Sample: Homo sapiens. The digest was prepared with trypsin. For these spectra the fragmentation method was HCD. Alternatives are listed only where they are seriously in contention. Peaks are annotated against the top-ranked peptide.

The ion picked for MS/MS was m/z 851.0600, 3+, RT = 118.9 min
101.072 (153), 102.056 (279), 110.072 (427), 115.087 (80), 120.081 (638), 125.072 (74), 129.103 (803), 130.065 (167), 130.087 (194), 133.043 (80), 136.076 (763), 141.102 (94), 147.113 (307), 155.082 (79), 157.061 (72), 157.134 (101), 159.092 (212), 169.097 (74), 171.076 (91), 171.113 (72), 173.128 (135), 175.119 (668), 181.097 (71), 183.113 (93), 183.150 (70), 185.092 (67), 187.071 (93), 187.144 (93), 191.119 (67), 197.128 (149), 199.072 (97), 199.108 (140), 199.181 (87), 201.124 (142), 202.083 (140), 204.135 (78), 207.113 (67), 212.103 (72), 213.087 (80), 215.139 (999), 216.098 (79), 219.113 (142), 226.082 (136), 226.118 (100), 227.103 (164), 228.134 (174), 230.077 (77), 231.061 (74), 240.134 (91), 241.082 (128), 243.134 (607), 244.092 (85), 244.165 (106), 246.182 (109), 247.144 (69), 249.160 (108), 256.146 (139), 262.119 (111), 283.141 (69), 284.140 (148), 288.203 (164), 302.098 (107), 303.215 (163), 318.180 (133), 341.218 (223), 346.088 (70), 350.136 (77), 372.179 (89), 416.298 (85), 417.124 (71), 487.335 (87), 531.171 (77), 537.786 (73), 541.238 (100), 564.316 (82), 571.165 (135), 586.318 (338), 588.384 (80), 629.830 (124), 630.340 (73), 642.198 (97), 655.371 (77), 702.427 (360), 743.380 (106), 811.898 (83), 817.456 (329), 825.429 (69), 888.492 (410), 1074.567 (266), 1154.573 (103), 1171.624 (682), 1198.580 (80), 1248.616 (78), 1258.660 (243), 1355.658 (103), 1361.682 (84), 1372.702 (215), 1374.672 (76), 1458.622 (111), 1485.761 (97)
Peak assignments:
215.139 a2
136.076 immonium Y
1171.624 y10
175.119 y1
243.134 b2
888.492 y8
702.427 y6
586.318 y10 2+
817.456 y7
102.056 immonium E
1074.567 y9
1258.660 y11
1372.702 y12
159.092 immonium W
228.134 int. LN
303.215 y2
284.140 int. PW
202.083 int. NS
256.146 int. PW-CO
629.830 y11 2+
302.098 int. DDA
1355.658 y12-NH3
1485.761 y13
187.071 int. DA
372.179 b3
487.335 y4
416.298 y3
588.384 y5
216.098 int. NT
350.136 int. DAY
230.077 int. DN
231.061 int. N(+0.98)D
537.786 y9 2+
417.124 int. DDDA
346.088 int. N(+0.98)DD
185.092 int. SP
Proposed sequence: LEEN(+0.98)DDDAYLNSPWADNTALKR
How sure: more likely than not
Also possible: LEENDDDAYLNSPWADNTALKR with an M+1 precursor (less likely)
Protein match: Cilia- and flagella-associated protein 298 (CFAP298, P57076)